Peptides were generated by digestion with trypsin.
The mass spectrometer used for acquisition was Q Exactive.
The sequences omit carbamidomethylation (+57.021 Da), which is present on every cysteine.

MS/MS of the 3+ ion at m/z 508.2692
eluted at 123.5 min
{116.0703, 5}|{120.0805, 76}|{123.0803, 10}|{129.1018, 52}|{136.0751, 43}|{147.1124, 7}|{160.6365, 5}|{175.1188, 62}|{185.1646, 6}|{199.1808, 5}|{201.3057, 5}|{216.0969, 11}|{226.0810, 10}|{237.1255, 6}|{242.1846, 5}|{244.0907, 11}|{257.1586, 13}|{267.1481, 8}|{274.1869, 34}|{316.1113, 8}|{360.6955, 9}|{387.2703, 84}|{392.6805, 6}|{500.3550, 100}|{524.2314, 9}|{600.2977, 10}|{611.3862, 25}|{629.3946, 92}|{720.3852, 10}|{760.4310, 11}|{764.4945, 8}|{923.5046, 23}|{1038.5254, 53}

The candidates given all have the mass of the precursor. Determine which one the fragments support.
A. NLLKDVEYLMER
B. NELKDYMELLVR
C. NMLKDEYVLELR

Selected: B, NELKDYMELLVR. The number of matched b and y ions is 1 for A, 10 for B and 2 for C.

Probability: 99%
Fragment ions:
500.3550,y4+
629.3946,y5+
387.2703,y3+
175.1188,y1+
1038.5254,y8+
136.0751,Y immonium
274.1869,y2+
611.3862,y5-H2O+
923.5046,y7+
257.1586,y2-NH3+
216.0969,a2+
244.0907,b2+
760.4310,y6+
226.0810,b2-H2O+
600.2977,b5+
242.1846,internal LK